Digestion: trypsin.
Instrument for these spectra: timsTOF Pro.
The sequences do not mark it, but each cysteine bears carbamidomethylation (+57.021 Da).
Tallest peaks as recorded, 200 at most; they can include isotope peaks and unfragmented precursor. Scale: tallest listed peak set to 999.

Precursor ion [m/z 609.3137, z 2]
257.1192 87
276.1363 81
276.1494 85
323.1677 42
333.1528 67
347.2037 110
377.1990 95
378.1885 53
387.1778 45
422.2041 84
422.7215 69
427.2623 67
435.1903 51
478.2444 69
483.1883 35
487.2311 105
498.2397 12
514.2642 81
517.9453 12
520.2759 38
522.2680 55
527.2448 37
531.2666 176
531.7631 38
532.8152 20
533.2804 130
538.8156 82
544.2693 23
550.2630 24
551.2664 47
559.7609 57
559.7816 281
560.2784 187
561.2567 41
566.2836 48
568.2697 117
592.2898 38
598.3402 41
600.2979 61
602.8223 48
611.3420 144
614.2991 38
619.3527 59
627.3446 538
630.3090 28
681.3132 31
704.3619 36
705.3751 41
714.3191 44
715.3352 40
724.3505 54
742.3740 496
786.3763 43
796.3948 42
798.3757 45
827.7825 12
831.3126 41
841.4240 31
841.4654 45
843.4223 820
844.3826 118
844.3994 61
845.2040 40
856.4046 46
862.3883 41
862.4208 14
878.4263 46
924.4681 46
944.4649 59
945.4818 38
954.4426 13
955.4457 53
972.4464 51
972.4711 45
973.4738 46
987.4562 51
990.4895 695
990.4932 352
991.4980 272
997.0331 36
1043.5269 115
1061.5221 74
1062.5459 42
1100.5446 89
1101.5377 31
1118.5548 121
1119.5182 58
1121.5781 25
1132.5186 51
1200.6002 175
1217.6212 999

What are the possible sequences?
VGAFTDIHTEK [99%]

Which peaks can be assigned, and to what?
{"276.1363": "internal GAF", "377.1990": "y3", "435.1903": "internal AFTD", "487.2311": "y8-NH3^2+", "514.2642": "y4", "522.2680": "y9-H2O^2+", "527.2448": "b10-H2O^2+", "531.2666": "y9^2+", "531.7631": "y9^2+ iso1", "551.2664": "y10-NH3^2+", "559.7816": "y10^2+", "560.2784": "y10^2+ iso1", "600.2979": "precursor-H2O^2+", "627.3446": "y5", "704.3619": "b7", "724.3505": "y6-H2O", "742.3740": "y6", "841.4240": "b8", "843.4223": "y7", "924.4681": "b9-H2O", "972.4711": "y8-H2O", "973.4738": "y8-NH3", "990.4895": "y8", "991.4980": "y8 iso1", "1043.5269": "y9-H2O", "1061.5221": "y9", "1100.5446": "y10-H2O", "1118.5548": "y10", "1217.6212": "precursor"}

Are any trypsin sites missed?
None present.

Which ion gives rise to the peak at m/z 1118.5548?
The signal at m/z 1118.5548 is annotated y10: the last 10 residues (GAFTDIHTEK), charge 1+.

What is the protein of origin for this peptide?
histidine kinase (BKM63_00230, A0A1J7BYG3), residues 924 to 934; the same sequence is also encoded elsewhere (other genes: 1).